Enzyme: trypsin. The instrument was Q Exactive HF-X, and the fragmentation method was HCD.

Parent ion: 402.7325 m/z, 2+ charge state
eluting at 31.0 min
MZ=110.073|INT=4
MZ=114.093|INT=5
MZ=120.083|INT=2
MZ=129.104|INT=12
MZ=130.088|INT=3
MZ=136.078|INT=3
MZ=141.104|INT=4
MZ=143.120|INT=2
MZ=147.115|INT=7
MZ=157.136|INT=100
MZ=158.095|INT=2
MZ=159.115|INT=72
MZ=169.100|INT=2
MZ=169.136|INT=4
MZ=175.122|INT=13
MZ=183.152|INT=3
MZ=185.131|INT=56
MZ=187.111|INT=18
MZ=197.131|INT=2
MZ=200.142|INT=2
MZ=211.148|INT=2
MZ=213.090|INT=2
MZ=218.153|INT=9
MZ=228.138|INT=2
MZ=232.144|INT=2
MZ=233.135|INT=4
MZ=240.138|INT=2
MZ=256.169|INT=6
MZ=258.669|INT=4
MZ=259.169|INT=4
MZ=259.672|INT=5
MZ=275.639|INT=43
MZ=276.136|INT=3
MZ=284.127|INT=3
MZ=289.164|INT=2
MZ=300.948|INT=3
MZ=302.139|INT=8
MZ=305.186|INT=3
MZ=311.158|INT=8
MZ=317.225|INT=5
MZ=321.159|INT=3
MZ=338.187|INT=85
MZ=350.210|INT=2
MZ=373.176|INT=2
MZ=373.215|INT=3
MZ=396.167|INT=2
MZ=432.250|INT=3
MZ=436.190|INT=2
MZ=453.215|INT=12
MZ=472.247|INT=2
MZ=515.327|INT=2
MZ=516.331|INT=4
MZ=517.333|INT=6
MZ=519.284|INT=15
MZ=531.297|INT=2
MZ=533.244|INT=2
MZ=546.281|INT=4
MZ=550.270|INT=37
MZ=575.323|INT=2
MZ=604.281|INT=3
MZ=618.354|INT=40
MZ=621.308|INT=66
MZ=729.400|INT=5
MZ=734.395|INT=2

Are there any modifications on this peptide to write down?
No, none.

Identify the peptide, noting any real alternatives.
SVVSDVAK
Certainty: 0.99
Runners-up: none close

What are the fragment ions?
147.115: y1; 218.153: y2; 317.225: y3; 432.250: y4; 519.284: y5; 618.354: y6; 187.111: b2; 373.215: b4; 129.104: y1-H2O; 130.088: y1-NH3; 200.142: y2-H2O; 350.210: y7-H2O++; 169.100: b2-H2O; 159.115: a2; 284.127: internal VSD-H2O; 302.139: internal VSD; 373.176: internal SDVA

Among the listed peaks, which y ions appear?
y1, y2, y3, y4, y5 and y6.

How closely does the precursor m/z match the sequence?
Using the theoretical m/z of 402.7267, one obtains an error of +14.4 ppm.